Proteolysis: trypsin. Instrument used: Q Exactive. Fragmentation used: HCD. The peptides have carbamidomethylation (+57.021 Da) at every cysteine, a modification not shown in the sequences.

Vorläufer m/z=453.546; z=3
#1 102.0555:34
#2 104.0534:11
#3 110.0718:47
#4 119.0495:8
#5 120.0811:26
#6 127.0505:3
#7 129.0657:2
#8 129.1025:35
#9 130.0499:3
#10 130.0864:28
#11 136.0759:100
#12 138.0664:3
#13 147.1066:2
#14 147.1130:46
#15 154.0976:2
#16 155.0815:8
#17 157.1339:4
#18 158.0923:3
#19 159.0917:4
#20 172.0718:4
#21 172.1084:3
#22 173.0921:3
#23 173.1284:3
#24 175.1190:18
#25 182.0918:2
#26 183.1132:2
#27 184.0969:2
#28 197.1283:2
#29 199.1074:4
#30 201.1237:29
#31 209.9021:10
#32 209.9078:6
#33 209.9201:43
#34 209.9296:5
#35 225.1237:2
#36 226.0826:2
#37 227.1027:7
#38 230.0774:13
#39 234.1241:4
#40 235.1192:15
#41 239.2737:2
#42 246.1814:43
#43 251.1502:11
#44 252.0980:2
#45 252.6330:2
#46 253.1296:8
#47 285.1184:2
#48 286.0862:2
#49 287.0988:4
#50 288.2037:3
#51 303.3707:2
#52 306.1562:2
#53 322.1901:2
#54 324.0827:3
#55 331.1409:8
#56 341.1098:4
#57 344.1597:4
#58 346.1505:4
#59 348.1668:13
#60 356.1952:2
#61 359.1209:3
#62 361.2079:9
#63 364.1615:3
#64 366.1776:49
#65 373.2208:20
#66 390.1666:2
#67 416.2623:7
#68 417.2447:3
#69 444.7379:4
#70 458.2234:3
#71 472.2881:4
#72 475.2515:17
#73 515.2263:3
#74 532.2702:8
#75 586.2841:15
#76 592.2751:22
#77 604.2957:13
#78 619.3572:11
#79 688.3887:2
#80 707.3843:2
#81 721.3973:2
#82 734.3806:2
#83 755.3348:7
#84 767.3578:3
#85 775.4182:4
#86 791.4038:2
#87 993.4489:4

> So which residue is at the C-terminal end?
Lysine, i.e. K.

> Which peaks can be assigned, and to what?
147.11  y1
246.18  y2
361.21  y3
475.25  y4
604.30  y5
767.36  y6
993.45  y8
366.18  b3
592.28  b5
755.33  b6
129.10  y1-18
130.09  y1-17
458.22  y4-17
586.28  y5-18
348.17  b3-18
201.12  a2
199.11  int PE-28
227.10  int PE
230.08  int ND
235.12  int HP
251.15  int LH
341.11  int END-18
346.15  int HPE-18
359.12  int END
364.16  int HPE
390.17  int PEY
102.06  E immonium
110.07  H immonium
136.08  Y immonium

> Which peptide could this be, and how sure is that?
DLHPEYENDVK
Assignment confidence: very high, 99%
Competing matches: none close

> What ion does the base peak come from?
The peak at m/z 136.0759 is assigned to Y immonium, which represents the immonium ion of tyrosine.